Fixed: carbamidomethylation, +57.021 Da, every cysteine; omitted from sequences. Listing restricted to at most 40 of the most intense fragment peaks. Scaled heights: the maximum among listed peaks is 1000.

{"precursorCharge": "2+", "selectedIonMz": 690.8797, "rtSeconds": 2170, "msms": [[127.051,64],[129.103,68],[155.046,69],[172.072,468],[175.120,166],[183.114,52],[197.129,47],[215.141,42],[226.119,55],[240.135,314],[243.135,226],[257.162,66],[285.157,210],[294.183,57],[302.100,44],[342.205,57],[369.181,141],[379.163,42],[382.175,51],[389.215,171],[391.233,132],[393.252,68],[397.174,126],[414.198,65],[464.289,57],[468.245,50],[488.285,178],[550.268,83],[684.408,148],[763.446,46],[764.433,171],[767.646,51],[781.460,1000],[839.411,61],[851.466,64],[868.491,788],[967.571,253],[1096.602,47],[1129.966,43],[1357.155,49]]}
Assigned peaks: y(1)-H2O+ = 129.103, b(2)-NH3+ = 155.046, b(2)+ = 172.072, internal PV = 197.129, internal LE-CO = 215.141, internal LE = 243.135, a(3)+ = 257.162, b(3)+ = 285.157, internal PPV = 294.183, internal LEV = 342.205, y(4)+ = 389.215, y(8)++ = 391.233, internal PPVV = 393.252, b(4)-NH3+ = 397.174, b(4)+ = 414.198, internal PPVVA = 464.289, y(5)+ = 488.285, y(7)+ = 684.408, y(8)-NH3+ = 764.433, y(8)+ = 781.460, y(9)-NH3+ = 851.466, y(9)+ = 868.491, y(11)+ = 1096.602
Candidates:
  GNLEVSPPVVANGK - 99%
PTMs: none; Molecular formula: C60H101N17O20; Share of listed intensity explained: 73%; Source protein: Protein-arginine deiminase type-3 (PADI3, Q9ULW8); Protein positions: 408-421; Protein's organism: Homo sapiens; Observed mass: 1379.745 Da

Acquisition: The sample comes from Homo sapiens. Which fragmentation method? HCD.